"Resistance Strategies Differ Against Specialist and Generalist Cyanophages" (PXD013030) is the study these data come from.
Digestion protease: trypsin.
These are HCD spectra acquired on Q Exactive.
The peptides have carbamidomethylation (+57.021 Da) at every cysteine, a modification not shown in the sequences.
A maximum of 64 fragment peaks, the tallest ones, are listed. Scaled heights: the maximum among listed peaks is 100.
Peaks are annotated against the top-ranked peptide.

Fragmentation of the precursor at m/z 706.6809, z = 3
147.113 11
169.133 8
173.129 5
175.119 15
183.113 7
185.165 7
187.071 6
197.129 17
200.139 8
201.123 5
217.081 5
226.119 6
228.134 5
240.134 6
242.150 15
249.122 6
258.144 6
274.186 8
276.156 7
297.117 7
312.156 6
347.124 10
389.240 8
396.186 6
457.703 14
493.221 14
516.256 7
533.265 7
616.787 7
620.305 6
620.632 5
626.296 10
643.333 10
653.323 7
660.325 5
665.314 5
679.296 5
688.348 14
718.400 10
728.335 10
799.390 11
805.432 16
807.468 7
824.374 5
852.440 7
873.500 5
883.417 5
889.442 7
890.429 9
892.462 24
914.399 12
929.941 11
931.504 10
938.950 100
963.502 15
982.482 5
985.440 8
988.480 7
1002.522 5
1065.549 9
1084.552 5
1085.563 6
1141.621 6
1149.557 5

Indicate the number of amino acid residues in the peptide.
It contains 20 residues.

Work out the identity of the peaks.
y1 at 147.113, b3 at 242.150, y2-H2O at 258.144, y2 at 276.156, y3 at 389.240, internal PFRD at 516.256, y6 at 718.400, internal PFRDPD at 728.335, y7 at 805.432, y16(2+) at 890.429, y8 at 892.462, y17-H2O(2+) at 929.941, y17(2+) at 938.950, y9 at 963.502, y18(2+) at 988.480, y11 at 1149.557

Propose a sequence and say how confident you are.
AAVPFRDPDGEASSSEILEK 0.99

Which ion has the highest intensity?
m/z 938.950 is labelled y17(2+), which refers to the last 17 residues (PFRDPDGEASSSEILEK), charge 2+.

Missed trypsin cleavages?
Cleavage was missed after R6, for a total of 1.